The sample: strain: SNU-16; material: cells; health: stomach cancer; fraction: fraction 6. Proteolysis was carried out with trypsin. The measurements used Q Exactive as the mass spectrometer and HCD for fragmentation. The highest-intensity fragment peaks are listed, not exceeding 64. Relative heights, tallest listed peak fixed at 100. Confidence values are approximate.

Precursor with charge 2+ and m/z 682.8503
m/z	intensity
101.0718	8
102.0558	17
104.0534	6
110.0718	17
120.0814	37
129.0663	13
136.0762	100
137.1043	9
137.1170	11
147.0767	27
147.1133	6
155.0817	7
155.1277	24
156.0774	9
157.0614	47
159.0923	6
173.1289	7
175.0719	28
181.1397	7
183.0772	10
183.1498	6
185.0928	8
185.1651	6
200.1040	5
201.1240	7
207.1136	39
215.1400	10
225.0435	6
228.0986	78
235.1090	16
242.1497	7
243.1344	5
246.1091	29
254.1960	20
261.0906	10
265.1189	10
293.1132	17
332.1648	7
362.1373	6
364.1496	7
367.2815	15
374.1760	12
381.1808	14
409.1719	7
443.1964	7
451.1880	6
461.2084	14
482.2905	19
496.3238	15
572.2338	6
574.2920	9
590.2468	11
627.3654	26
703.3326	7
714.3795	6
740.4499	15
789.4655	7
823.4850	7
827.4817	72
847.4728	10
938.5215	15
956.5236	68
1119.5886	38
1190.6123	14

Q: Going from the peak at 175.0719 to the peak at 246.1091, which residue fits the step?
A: A difference of 71.0372 is observed; it matches alanine (A), residue mass 71.0371.

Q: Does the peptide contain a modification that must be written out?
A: Yes. What should be reported: a heavy SILAC label on K12.

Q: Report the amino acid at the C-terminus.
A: Lysine, written K.

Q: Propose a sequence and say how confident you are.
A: SSAYESLMEIVK(+8.01) (confident)

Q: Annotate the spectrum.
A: Imm-E at 102.0558; Imm-M at 104.0534; Imm-Y at 136.0762; y1-H2O at 137.1170; a2 at 147.0767; y1 at 155.1277; b2-H2O at 157.0614; internal-SL-CO at 173.1289; b2 at 175.0719; internal-SL at 201.1240; internal-AY-CO at 207.1136; internal-EI-CO at 215.1400; b3-H2O at 228.0986; internal-AY at 235.1090; internal-EI at 243.1344; b3 at 246.1091; y2 at 254.1960; internal-ME at 261.0906; internal-YE-CO at 265.1189; internal-YE at 293.1132; internal-SLM at 332.1648; internal-AYE at 364.1496; y3 at 367.2815; internal-LME at 374.1760; a4 at 381.1808; b4 at 409.1719; internal-ESLM at 461.2084; y4 at 496.3238; y5 at 627.3654; y6 at 740.4499; y7 at 827.4817; y8-H2O at 938.5215; y8 at 956.5236; y9 at 1119.5886

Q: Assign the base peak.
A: You are looking at Imm-Y at m/z 136.0762, which corresponds to the immonium ion of tyrosine.

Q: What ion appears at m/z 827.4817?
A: m/z 827.4817 corresponds to y7, i.e. the last 7 residues (SLMEIVK), charge 1+.